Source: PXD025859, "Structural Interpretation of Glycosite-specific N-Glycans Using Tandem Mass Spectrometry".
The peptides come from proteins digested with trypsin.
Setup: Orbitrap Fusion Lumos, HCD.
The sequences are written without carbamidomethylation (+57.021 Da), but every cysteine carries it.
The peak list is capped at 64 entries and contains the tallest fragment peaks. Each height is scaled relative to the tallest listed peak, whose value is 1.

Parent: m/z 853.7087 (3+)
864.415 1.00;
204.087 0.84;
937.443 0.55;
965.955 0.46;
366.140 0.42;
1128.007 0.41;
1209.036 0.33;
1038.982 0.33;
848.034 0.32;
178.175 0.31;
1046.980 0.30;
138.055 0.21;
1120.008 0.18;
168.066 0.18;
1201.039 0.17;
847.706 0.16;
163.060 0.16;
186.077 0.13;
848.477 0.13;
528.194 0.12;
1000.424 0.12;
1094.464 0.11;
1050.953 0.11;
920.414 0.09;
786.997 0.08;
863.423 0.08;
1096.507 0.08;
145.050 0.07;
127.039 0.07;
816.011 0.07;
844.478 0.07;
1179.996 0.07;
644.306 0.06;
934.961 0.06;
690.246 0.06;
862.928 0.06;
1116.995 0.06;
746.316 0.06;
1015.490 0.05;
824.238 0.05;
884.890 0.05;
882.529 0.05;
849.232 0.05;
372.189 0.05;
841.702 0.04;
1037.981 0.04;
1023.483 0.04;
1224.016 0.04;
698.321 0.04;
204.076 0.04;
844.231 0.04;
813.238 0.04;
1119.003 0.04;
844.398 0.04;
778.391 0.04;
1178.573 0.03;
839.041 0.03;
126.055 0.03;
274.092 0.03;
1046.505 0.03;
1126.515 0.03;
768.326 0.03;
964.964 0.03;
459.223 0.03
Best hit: LSGNSTCASATSETTSHSTCGSVTR, probability 0.90
Chemical formula: C97H163N33O44S2 | Precursor mass error: +2.7 ppm | Share of listed intensity explained: 15% | Bond coverage: 7 of 24 | Protein match: Transmembrane protein 266 (Tmem266, Q8BZB3) | Protein positions: 377-401 | Measured neutral mass: 2558.104 Da | Stretches of unproven order: G3-N4, S9-R25
Ions assigned: p-NH3+++ 848.034; p-H2O+++ 847.706; y_19++ 1000.424; y_21++ 1094.464; y_20++ 1050.953; y_18++ 920.414; y_23+++ 786.997; y_24+++ 816.011; y_23++ 1179.996; y_14-H2O++ 746.316; y_17++ 884.890; b_4 372.189; b_5 459.223